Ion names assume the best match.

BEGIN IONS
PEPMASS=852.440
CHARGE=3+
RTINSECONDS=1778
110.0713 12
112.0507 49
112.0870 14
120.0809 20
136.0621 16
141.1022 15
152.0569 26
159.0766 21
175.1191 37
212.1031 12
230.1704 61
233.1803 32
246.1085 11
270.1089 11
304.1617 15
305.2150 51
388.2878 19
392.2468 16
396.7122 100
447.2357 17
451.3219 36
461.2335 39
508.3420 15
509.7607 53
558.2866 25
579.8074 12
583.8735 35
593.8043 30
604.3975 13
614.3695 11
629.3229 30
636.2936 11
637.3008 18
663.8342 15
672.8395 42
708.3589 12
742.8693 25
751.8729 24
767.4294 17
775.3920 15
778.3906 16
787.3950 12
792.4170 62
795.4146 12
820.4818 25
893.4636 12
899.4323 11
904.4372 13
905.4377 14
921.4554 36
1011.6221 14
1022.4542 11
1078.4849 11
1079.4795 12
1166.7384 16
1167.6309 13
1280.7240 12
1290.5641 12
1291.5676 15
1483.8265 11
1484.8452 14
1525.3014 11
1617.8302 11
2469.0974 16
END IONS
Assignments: 175.1191 [y1], 1167.6309 [y7], 1280.7240 [y8], 767.4294 [y11++], 392.2468 [b1], 778.3906 [b5], 1022.4542 [b7], 1079.4795 [b8], 112.0870 [immonium R-NH3], 305.2150 [intact tag]
Proposed peptides: {"(tmtpro)-SAGEEEDGPVLTDEQK(tmtpro)SR": "90%"}
Elemental formula: C94[13C]14H177N25[15N]4O41
Intensity explained: 14%
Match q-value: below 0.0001
Protein match: ADP-ribosylation factor-like protein 6-interacting protein 4 (ARL6IP4, Q66PJ3)
Protein's organism: Homo sapiens

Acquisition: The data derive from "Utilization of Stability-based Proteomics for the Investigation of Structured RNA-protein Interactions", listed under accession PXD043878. The biological source of the sample is Homo sapiens. Conditions of this sample: strain: LNCaP; material: nuclear lysate. Digestion protease: trypsin. The peptide ions were fragmented by HCD; the mass spectrometer was Orbitrap Exploris 480.